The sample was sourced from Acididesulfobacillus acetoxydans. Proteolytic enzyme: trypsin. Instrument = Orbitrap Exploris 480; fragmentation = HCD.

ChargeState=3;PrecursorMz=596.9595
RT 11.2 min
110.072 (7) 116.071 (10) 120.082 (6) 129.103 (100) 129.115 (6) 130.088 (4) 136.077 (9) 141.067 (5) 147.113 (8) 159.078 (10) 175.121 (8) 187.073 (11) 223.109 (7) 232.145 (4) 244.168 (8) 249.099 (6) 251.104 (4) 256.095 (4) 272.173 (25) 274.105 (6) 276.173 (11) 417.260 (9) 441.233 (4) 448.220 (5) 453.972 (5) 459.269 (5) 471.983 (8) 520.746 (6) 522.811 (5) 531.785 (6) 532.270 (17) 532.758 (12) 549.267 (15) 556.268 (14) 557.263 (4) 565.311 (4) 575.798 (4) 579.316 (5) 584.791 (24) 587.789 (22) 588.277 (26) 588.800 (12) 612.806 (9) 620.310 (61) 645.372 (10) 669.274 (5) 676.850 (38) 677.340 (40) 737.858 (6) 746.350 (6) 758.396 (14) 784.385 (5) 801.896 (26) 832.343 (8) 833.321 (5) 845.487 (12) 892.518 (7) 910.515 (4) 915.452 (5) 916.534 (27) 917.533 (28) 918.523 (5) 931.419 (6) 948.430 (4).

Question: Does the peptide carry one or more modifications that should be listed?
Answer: None.

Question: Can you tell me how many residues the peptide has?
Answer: It has 16 residues.

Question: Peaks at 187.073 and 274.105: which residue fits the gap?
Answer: The gap equals 87.032 and corresponds to serine (S), which has a residue mass of 87.032.

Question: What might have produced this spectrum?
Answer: GESYLAGTEYRDSGRK
Conf.: almost certain, 99%

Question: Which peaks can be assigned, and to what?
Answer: 129.103 is y1-H2O, 129.115 is imm(R), 130.088 is y1-NH3, 136.077 is imm(Y), 147.113 is y1, 159.078 is a2, 187.073 is b2, 256.095 is b3-H2O, 274.105 is b3, 441.233 is y7^2, 584.791 is y10^2, 620.310 is y11^2, 676.850 is y12^2, 758.396 is y13^2, 801.896 is y14^2

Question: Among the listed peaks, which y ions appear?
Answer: y1, y7, y10, y11, y12, y13 and y14.

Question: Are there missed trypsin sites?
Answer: 2 missed: after R11 and R15.

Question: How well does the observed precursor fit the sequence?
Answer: Calculation gives m/z 596.9552, hence an error of +7.2 ppm.